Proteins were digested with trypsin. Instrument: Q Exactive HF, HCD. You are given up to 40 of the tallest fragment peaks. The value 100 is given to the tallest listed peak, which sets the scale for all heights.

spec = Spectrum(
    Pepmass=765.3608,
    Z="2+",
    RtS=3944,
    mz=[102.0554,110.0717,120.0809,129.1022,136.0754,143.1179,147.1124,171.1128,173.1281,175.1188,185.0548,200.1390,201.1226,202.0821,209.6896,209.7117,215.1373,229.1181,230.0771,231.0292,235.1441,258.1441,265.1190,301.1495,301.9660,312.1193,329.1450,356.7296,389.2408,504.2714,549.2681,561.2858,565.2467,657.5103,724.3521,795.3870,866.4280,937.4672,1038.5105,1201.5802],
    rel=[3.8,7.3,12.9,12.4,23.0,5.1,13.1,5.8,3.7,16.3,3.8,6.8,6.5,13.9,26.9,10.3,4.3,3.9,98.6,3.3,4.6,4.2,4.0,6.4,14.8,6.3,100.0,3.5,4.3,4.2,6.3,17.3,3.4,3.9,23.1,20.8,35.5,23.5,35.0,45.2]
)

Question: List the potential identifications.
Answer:
1) NDVYTAAAYGDLEK [99%]

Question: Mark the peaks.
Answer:
| m/z | ion |
|---|---|
| 102.06 | immonium E |
| 129.10 | y1-H2O |
| 136.08 | immonium Y |
| 147.11 | y1 |
| 201.12 | internal DL-CO |
| 202.08 | a2 |
| 229.12 | internal DL |
| 230.08 | b2 |
| 258.14 | y2-H2O |
| 265.12 | internal YT |
| 301.15 | a3 |
| 312.12 | b3-NH3 |
| 329.15 | b3 |
| 389.24 | y3 |
| 504.27 | y4 |
| 561.29 | y5 |
| 724.35 | y6 |
| 795.39 | y7 |
| 866.43 | y8 |
| 937.47 | y9 |
| 1038.51 | y10 |
| 1201.58 | y11 |

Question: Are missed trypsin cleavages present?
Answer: There are none.

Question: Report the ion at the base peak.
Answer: That's b3 at m/z 329.1450, in other words the first 3 residues (NDV), charge 1+.